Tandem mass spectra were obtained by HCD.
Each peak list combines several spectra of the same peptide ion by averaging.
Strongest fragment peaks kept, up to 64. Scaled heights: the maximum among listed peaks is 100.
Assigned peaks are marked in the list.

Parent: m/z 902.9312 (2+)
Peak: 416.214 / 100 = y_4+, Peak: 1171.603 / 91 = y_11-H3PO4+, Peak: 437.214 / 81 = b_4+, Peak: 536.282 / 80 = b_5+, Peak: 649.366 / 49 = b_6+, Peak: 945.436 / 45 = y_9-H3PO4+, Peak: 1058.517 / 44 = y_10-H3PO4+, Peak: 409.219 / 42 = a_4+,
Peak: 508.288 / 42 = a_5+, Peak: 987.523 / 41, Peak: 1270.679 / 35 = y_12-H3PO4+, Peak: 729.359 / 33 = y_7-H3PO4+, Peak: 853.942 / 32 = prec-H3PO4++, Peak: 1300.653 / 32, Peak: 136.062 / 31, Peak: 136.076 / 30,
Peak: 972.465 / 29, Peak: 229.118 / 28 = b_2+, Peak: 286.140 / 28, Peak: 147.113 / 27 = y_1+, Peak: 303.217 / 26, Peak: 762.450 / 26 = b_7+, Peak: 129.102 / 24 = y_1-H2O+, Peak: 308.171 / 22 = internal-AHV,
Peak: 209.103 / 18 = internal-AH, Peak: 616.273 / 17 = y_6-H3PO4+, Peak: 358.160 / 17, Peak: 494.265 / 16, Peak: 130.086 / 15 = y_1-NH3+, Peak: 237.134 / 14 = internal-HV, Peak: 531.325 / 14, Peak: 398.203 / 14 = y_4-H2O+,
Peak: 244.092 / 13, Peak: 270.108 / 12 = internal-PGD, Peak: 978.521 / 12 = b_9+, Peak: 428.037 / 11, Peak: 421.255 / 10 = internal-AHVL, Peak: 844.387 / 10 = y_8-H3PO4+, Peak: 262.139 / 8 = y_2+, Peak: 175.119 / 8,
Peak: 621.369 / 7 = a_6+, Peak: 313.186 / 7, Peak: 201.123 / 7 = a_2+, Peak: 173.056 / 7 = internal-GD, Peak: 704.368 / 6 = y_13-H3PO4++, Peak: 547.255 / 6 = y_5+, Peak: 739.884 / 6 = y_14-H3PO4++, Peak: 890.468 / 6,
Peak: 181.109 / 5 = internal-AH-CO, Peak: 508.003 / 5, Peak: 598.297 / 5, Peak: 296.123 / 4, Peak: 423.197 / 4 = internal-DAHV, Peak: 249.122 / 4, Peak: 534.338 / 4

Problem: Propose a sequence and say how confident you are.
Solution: LDAHVLITDLS[Phospho]MPGDK
Conf.: 99%